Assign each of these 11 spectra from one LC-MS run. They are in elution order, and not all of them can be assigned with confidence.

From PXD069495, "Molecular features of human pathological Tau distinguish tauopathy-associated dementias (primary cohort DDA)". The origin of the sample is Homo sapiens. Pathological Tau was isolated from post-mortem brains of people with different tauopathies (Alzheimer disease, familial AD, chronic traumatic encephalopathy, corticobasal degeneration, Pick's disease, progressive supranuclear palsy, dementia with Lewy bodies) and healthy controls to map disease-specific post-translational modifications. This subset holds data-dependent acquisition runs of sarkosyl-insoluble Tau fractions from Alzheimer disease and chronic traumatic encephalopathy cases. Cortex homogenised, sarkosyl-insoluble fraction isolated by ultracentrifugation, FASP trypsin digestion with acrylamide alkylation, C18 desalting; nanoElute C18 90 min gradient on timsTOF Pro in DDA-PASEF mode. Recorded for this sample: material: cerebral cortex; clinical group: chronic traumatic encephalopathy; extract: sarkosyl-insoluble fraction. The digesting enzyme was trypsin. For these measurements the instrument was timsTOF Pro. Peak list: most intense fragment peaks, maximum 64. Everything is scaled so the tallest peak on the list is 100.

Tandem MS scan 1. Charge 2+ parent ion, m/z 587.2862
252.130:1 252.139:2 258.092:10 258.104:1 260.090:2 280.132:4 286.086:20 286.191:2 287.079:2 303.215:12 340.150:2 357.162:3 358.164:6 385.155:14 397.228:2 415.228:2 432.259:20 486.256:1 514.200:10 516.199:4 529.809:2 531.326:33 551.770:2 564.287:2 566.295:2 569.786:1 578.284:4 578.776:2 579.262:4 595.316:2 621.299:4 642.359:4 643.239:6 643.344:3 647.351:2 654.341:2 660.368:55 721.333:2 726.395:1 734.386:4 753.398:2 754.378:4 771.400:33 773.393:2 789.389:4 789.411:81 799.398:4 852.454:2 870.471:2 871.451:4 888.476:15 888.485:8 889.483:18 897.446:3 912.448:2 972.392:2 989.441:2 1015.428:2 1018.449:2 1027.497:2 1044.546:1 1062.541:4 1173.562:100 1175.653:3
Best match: [Gln->pyro-Glu]-QC[Propionamide]VEEVEKR (0.99)
What each peak is: a2 258.092 | b2 286.086 | y2-NH3 286.191 | y2 303.215 | int. VEE-H2O 340.150 | a3 357.162 | int. VEE 358.164 | b3 385.155 | y3-NH3 415.228 | y3 432.259 | int. EVEK 486.256 | b4 514.200 | y4 531.326 | precursor-H2O++ 578.284 | precursor-NH3++ 578.776 | y5-H2O 642.359 | b5 643.239 | y5-NH3 643.344 | y5 660.368 | y6-H2O 771.400 | y6 789.411 | y7-H2O 870.471 | y7-NH3 871.451 | y7 888.476 | precursor 1173.562

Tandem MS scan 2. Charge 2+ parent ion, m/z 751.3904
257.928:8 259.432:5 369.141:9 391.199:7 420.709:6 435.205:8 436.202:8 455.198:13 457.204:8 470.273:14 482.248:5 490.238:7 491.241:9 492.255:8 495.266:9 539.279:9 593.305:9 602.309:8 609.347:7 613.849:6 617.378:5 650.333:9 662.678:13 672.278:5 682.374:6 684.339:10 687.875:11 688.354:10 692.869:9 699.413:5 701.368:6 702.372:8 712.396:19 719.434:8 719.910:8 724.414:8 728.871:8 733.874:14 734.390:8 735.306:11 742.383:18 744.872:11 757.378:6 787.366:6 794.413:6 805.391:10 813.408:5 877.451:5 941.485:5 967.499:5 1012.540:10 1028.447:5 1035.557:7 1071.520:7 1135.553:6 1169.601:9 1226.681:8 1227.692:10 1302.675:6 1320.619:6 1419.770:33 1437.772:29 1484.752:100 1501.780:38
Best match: QM[Oxidation]LTASHTLAVDAK (0.60)
What each peak is: b8-NH3++ 435.205 | b4 490.238 | b9-H2O++ 491.241 | y12++ 613.849 | y7-H2O 699.413 | precursor-H2O++ 742.383 | y10 1012.540 | b11 1169.601 | y12 1226.681 | y12 isotope 1227.692 | precursor 1501.780

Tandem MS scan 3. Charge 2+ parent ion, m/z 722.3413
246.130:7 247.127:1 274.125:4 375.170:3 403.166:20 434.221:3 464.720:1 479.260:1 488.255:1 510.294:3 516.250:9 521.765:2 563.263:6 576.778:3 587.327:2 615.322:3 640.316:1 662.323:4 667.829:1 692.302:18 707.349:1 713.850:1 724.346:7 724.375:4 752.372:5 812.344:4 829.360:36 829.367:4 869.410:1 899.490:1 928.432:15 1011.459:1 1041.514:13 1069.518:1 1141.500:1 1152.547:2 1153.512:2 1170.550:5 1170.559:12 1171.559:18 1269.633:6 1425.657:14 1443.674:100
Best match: C[Propionamide]VELVHEEMQR (0.99)
What each peak is: a2 246.130 | b2 274.125 | a3 375.170 | b3 403.166 | y3 434.221 | y7++ 464.720 | int. ELVH 479.260 | a4 488.255 | b4 516.250 | y4 563.263 | y9-H2O++ 576.778 | a5 587.327 | b5 615.322 | y5 692.302 | b6 752.372 | y6-NH3 812.344 | y6 829.360 | y7 928.432 | y8 1041.514 | b9 1141.500 | y9-H2O 1152.547 | y9-NH3 1153.512 | y9 1170.559 | y9 isotope 1171.559 | y10 1269.633 | precursor 1443.674

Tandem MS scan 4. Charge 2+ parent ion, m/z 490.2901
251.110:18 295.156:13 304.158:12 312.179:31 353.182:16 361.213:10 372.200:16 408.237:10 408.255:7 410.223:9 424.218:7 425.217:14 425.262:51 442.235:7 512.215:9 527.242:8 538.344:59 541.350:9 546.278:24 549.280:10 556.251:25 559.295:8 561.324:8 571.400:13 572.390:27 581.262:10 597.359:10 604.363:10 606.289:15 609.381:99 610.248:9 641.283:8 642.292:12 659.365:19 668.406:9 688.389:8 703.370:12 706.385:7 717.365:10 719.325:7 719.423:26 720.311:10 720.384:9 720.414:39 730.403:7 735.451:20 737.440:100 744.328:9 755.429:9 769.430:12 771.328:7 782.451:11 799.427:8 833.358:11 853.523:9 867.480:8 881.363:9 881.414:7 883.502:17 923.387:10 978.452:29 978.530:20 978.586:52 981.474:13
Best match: ELQALLHR (0.99)
What each peak is: y2-NH3 295.156 | y2 312.179 | b3-H2O 353.182 | y3-NH3 408.237 | b4-H2O 424.218 | y3 425.262 | b4 442.235 | y4 538.344 | y5 609.381 | b6 668.406 | y6-NH3 720.414 | y6 737.440

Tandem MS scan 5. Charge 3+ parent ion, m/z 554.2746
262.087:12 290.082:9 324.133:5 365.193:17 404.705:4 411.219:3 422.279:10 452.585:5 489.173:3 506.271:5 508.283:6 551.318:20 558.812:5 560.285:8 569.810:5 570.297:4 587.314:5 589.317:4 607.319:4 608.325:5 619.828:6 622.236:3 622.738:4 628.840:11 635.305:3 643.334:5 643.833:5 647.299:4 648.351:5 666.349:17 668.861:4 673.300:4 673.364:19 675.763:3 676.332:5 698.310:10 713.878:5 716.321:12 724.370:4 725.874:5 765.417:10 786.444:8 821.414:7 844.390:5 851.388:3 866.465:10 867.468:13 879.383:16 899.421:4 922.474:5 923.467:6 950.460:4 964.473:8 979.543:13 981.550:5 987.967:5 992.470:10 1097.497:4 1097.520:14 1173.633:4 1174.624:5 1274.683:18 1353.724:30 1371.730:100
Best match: DC[Propionamide]PTGHLTVDEFKK (0.99)
What each peak is: a2 262.087 | b2 290.082 | y3 422.279 | int. PTGHL 506.271 | y4 551.318 | y9++ 558.812 | y10++ 587.314 | int. PTGHLT 607.319 | y11-H2O++ 628.840 | y5 666.349 | y6 765.417 | y7 866.465 | y8 979.543 | y10 1173.633 | y11 1274.683 | y12-H2O 1353.724 | y12 1371.730

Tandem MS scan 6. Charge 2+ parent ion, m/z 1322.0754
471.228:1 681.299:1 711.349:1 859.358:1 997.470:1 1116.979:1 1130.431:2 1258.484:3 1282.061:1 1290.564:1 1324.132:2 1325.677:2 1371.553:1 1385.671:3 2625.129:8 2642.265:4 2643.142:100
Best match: SVNLDQWTAEQIQC[Propionamide]M[Oxidation]QDM[Oxidation]GNTK (0.60)
What each peak is: y6 681.299 | b9-H2O 997.470 | y9 1130.431 | y10 1258.484 | y11 1371.553 | b12 1385.671 | precursor 2643.142

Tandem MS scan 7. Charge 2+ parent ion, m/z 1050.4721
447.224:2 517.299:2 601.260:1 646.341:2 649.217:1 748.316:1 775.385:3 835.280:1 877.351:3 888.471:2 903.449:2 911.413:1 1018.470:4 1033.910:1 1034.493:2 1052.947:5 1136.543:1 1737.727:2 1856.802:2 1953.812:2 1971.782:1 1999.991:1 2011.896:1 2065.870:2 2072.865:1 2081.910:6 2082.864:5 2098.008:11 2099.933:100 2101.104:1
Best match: FGLEGDEESTM[Oxidation]LEESVSPK (0.90)
What each peak is: b4 447.224 | y5 517.299 | b6-H2O 601.260 | y6 646.341 | b7 748.316 | y7 775.385 | b8 877.351 | y8 888.471 | y9-NH3 1018.470 | y10 1136.543 | b17 1856.802 | b18 1953.812 | precursor 2099.933

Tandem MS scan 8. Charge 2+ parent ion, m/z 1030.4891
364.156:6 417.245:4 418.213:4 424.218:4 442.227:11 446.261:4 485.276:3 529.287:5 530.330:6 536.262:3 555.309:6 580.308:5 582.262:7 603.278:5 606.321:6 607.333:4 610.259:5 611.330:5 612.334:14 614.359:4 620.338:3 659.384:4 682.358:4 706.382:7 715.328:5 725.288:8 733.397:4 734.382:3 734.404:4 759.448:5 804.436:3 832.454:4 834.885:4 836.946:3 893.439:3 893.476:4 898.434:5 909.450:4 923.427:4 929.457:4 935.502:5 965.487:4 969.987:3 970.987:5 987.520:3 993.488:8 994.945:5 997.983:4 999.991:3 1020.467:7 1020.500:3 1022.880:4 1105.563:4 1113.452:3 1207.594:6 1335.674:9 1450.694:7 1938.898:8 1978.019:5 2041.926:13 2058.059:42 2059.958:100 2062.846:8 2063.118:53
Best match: EYAM[Oxidation]VDPEDISITELYR (0.90)
What each peak is: b3 364.156 | y4 580.308 | a5 582.262 | b5 610.259 | b6 725.288 | y11 1335.674 | y12 1450.694 | precursor 2059.958

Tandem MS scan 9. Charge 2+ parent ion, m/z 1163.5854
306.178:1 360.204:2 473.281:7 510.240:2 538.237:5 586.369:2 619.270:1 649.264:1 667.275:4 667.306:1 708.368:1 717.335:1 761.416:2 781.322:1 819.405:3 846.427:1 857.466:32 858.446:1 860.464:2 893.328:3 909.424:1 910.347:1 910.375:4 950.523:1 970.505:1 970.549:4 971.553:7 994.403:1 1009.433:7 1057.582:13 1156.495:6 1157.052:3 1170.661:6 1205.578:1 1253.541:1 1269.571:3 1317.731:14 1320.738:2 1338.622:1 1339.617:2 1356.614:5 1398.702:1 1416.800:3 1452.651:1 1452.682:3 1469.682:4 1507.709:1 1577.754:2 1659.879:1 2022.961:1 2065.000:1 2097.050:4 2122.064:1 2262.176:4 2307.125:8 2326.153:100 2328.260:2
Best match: GM[Oxidation]YGIENEVFLSLPC[Propionamide]ILNAR (0.99)
What each peak is: y3 360.204 | y4 473.281 | a5 510.240 | b5 538.237 | y5 586.369 | b6-H2O 649.264 | b6 667.275 | b7 781.322 | y7 857.466 | b8-NH3 893.328 | b8 910.375 | y8 970.549 | b9 1009.433 | y9 1057.582 | b10 1156.495 | y10 1170.661 | b11-CH4SO 1205.578 | b11 1269.571 | y11 1317.731 | b12-H2O 1338.622 | b12 1356.614 | y12 1416.800 | b13-NH3 1452.682 | b13 1469.682 | y14 1659.879 | y18 2122.064 | precursor 2326.153

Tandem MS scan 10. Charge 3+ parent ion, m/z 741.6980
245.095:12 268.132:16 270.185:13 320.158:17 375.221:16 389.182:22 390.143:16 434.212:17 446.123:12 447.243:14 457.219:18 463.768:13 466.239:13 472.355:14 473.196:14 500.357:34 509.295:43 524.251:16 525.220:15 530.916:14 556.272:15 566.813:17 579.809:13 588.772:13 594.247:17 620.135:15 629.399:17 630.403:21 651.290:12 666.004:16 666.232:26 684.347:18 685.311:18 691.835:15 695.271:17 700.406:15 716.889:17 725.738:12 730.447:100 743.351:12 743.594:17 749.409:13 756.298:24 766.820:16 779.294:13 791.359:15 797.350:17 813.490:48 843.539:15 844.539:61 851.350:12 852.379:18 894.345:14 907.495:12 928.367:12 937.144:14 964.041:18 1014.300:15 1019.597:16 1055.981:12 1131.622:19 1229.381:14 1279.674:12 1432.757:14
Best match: ENVNVEEMFNC[Propionamide]ITELVLR (0.90)
What each peak is: y4 500.357 | y8++ 509.295 | b5 556.272 | y5 629.399 | b6 685.311 | y6 730.447 | y7 843.539 | b8-NH3 928.367 | y9 1131.622

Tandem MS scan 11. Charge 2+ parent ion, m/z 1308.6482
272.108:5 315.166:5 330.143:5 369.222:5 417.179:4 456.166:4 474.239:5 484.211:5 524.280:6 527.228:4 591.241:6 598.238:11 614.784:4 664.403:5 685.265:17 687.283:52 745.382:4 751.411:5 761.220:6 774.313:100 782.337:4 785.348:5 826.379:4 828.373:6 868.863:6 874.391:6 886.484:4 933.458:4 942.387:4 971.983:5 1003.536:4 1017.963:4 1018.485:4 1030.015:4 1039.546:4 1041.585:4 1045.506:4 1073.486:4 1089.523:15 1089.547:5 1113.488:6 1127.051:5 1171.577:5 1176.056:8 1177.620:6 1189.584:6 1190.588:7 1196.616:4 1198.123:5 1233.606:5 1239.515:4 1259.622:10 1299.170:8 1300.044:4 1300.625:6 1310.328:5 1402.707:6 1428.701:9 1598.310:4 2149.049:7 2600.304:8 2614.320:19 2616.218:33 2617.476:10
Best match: QQFTDDQLLVLTDLLVSPC[Propionamide]YYA (0.60)
What each peak is: y5 687.283 | y6 774.313 | b9 1089.523 | b10-NH3 1171.577 | b12 1402.707 | y12 1428.701